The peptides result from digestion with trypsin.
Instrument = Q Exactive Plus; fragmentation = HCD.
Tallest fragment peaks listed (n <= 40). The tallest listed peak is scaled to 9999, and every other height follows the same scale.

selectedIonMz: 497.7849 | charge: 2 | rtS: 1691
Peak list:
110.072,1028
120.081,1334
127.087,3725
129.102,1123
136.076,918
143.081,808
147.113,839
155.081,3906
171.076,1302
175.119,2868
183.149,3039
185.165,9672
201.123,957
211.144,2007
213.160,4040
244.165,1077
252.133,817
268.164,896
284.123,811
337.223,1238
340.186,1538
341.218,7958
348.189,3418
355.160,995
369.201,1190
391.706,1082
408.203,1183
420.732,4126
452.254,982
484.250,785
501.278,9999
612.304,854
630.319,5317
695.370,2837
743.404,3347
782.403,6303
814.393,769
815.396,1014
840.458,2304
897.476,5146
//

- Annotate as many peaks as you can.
  y(1)	147.113
y(2)	244.165
y(3)	341.218
y(6)	695.370
y(6)^2+	348.189
y(7)	782.403
y(7)^2+	391.706
b(2)	213.160
y(1)-H2O	129.102
y(4)-NH3	452.254
a(2)	185.165
internal-PEQ	355.160

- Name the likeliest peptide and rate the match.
    LVSPEQPPK - probable, 90%